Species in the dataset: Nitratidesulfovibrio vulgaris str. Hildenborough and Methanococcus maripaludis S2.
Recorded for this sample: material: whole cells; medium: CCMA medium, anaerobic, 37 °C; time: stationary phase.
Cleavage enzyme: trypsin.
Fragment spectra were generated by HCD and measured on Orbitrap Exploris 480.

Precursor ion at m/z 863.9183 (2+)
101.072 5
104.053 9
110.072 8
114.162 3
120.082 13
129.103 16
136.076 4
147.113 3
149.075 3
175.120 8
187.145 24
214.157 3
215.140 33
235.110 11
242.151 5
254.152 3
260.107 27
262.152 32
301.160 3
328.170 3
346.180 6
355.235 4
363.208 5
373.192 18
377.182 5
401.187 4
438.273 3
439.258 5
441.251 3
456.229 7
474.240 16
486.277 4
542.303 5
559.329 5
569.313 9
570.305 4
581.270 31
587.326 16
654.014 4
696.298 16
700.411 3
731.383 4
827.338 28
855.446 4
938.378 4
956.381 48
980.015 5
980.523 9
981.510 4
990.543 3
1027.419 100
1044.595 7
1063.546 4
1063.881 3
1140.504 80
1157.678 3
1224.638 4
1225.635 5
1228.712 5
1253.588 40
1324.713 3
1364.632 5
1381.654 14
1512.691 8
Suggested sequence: TLMQLLAEMDGFDSR (99%)
Mods: none
Molecular formula: C73H119N19O25S2
Calculated monoisotopic mass: 1725.8066 Da
Cleavages seen: 12 of 14
Protein match: Proteasome-activating nucleotidase (pan, Q6LWR0)
Location: 271-285
Taxon: Methanococcus maripaludis
Observed mass: 1725.822 Da
Identified fragments:
y9: 1027.42
y10: 1140.50
y8: 956.38
y11: 1253.59
b2: 215.14
y2: 262.15
y5: 581.27
y7: 827.34
int(MQ): 260.11
a2: 187.15
int(LMQ): 373.19
b5: 587.33
b4: 474.24
y6: 696.30
y12: 1381.65
imm(F): 120.08
imm(M): 104.05
b5-H2O: 569.31
y1: 175.12
y13: 1512.69
b4-H2O: 456.23
b3: 346.18
y12-NH3: 1364.63
imm(Q): 101.07
a5: 559.33
y3: 377.18
int(QL): 242.15
int(QLL): 355.24
int(LMQL): 486.28
y8-H2O: 938.38
b6: 700.41
b3-H2O: 328.17
int(QL-CO): 214.16